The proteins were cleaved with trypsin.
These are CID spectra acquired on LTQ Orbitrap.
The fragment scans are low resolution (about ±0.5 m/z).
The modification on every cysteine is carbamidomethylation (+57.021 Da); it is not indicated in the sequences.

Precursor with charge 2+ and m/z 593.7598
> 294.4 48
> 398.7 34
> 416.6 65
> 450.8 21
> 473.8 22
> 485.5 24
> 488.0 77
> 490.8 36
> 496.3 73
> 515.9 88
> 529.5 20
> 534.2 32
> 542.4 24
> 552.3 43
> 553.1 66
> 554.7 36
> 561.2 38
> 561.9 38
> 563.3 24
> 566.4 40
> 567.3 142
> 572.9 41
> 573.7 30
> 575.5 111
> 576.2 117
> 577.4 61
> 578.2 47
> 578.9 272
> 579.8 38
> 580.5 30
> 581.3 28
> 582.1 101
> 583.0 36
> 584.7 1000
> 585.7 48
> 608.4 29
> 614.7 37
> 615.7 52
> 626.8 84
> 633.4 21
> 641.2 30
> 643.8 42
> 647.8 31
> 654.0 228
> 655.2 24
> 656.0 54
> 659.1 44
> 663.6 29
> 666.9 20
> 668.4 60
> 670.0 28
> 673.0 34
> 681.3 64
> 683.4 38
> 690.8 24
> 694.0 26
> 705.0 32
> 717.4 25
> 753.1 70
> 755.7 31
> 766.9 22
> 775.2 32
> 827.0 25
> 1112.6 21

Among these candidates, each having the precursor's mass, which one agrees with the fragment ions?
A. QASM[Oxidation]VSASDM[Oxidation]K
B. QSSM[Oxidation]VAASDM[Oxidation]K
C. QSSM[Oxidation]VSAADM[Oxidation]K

Select A (QASM[Oxidation]VSASDM[Oxidation]K). Per candidate, the matched b and y ions number 7 for A, 4 for B and 2 for C.

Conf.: confident
Peak annotations: y4 496.3, y5 567.3, precursor-H2O++ 584.7, y6 654.0, y6 M+1 655.2